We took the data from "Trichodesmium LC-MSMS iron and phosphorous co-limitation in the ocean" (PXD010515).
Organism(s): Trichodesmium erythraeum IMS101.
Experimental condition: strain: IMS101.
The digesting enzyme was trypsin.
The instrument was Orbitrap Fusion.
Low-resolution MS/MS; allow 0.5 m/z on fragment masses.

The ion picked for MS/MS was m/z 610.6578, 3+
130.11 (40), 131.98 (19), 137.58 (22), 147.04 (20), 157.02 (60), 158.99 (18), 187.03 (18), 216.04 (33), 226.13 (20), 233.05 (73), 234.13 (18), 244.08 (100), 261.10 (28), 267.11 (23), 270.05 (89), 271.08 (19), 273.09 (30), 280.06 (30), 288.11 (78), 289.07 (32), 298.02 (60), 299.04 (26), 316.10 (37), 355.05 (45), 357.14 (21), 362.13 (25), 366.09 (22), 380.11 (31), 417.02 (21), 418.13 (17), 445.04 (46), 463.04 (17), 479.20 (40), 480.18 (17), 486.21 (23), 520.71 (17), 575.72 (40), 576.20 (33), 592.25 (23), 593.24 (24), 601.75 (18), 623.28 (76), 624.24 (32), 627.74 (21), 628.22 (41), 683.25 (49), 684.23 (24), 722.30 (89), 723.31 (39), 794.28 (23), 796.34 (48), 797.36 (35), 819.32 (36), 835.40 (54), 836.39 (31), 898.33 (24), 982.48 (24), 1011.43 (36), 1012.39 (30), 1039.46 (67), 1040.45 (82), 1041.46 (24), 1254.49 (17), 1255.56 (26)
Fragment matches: [(147.04, "y1"), (244.08, "y2"), (357.14, "y3"), (486.21, "y4"), (623.28, "y5"), (722.30, "y6"), (362.13, "y6++"), (835.40, "y7"), (982.48, "y8"), (1039.46, "y9"), (520.71, "y9++"), (1254.49, "y11"), (628.22, "y11++"), (316.10, "b2"), (463.04, "b3"), (576.20, "b4"), (794.28, "b13++"), (226.13, "y2-H2O"), (298.02, "b2-H2O"), (288.11, "a2"), (158.99, "immonium W"), (624.24, "y5 13C"), (723.31, "y6 13C"), (836.39, "y7 13C")]
What it could be: {"EWFLSQGFIVHELPK": "99%"}
Formula: C89H128N20O22
Error: +0.2 ppm
Explained intensity: 42%
Cleavages seen: 12 of 14
Source protein: ornithine cyclodeaminase (Tery_4659, Q10VU6)
Protein positions: 99-113
Organism: Trichodesmium erythraeum
Order taken from the database: E1-W2, S5-Q6